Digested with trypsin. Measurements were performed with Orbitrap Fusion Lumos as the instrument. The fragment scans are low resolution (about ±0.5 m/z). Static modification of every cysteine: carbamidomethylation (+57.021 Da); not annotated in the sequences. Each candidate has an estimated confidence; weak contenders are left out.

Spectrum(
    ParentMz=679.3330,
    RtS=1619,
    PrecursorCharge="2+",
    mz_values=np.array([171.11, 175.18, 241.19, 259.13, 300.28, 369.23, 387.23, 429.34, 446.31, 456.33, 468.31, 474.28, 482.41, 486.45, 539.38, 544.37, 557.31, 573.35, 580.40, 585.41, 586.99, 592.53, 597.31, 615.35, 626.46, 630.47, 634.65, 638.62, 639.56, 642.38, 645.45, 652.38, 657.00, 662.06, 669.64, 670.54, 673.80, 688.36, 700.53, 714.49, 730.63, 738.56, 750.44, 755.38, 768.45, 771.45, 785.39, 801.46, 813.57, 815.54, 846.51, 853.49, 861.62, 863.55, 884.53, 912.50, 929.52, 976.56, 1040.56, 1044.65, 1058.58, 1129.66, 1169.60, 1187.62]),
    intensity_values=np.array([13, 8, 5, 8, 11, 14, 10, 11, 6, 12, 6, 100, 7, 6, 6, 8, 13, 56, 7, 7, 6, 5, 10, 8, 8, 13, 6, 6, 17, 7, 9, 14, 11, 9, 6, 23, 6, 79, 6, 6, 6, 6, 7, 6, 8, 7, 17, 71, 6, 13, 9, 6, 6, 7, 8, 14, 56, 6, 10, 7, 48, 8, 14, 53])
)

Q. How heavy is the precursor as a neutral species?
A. In daltons, 1356.651, from (m/z − 1.00728) × 2.

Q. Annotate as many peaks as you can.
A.
474.28: y4
688.36: y6
801.46: y7
573.35: y5
929.52: y8
1187.62: y10
1058.58: y9
670.54: p-H2O^2
785.39: b7
1169.60: y10-H2O
652.38: b6-H2O
912.50: y8-NH3
557.31: b5
171.11: b2
456.33: y4-H2O or y8-H2O^2
300.28: b3
429.34: b4
1040.56: y9-H2O or a10
884.53: b8
768.45: b7-NH3
175.18: y1
642.38: a6
539.38: b5-H2O

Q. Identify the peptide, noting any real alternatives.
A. AVEEQLDVPSDR (confidence 0.99)